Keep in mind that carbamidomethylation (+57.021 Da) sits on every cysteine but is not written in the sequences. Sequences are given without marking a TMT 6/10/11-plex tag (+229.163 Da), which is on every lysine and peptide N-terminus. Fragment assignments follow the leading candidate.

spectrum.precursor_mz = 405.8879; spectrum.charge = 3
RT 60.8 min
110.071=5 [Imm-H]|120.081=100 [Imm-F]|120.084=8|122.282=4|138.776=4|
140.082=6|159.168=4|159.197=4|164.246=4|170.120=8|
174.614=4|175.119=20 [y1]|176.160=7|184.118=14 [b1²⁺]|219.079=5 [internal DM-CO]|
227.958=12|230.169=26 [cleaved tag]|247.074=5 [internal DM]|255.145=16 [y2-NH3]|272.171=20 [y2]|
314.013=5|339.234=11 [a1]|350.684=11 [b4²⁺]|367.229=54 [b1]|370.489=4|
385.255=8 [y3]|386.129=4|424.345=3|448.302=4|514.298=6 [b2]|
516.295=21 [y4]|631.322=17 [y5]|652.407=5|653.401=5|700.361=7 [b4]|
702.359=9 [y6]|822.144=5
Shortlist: {"HFADMLPR": "99%"}
PTMs: only the fixed ones | Elemental formula: C52[13C]4H87N14[15N]O13S | Monoisotopic mass: 1214.6433 Da | Error: -1.2 ppm | Neutral mass: 1214.642 Da | Residues whose order the peaks leave open: none

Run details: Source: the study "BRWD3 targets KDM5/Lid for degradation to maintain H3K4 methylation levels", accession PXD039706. Sample source (organism): Drosophila melanogaster. Experimental condition: material: embryos; time: 18-24 h after egg laying; extract: anti-HA immunoprecipitation; mixed conditions: BRWD3-HA IP and Oregon-R control IP, 3 replicates each. Digestion enzyme: trypsin. Fragment spectra were generated by HCD and measured on Orbitrap Fusion.